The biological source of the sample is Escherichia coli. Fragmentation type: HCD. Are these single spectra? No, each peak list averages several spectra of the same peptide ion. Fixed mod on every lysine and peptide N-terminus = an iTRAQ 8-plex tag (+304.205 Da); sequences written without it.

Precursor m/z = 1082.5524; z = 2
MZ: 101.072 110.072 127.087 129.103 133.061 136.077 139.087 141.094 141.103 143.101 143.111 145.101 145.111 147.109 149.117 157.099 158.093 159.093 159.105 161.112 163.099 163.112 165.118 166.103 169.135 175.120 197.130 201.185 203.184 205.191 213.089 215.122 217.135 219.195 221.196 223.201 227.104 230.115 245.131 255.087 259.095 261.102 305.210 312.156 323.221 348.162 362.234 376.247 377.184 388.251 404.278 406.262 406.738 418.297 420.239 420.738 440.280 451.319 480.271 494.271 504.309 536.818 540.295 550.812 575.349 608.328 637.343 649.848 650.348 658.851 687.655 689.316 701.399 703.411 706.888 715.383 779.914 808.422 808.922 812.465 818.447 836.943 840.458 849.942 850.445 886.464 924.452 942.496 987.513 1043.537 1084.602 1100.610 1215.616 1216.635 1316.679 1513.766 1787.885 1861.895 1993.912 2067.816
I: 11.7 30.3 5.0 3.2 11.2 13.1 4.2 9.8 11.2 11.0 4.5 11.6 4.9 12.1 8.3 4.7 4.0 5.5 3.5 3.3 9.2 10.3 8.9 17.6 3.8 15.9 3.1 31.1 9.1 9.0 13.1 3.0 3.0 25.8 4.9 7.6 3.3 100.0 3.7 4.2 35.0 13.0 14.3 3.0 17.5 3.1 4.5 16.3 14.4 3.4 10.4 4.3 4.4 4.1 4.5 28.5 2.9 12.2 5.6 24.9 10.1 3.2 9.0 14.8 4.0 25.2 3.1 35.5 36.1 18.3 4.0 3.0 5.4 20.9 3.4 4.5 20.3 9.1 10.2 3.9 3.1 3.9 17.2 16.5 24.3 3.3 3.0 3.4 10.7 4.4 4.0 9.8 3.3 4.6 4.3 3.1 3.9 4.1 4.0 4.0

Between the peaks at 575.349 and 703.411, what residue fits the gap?
Between the peaks lies a gap of 128.062, matching glutamine (Q), for which the residue mass is 128.059.

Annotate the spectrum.
y(2) at 230.12, b(9)-NH3++ at 650.35, b(9)-H2O++ at 649.85, imm H at 110.07, b(8)++ at 608.33, b(13)-NH3++ at 850.45, b(4) at 703.41, b(11)++ at 779.91, b(9)++ at 658.85, b(5) at 840.46, b(13)-H2O++ at 849.94, b(1) at 376.25, y(3) at 377.18, cleaved tag at 305.21, y(2)-NH3 at 213.09, imm Q at 101.07, y(1) at 133.06, b(6) at 987.51, b(12)++ iso1 at 808.92, b(2) at 504.31, b(7) at 1100.61, b(12)++ at 808.42, b(8) iso1 at 1216.64, b(10)++ at 715.38, b(9) at 1316.68, b(3) at 575.35, a(5) at 812.47, b(14) at 1787.89, internal FP at 245.13, b(10)-NH3++ at 706.89, b(8) at 1215.62, internal FP-CO at 217.14

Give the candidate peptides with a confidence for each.
AQAQHFIDTLEGTAFPN
ID confidence: 0.99
Could also be: none close

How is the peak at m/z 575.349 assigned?
m/z 575.349 is due to b(3), that is, the first 3 residues (AQA), charge 1+.

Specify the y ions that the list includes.
y1, y2 and y3.

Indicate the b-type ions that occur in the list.
b1, b2, b3, b4, b5, b6, b7, b8, b9, b10, b11, b12 and b14.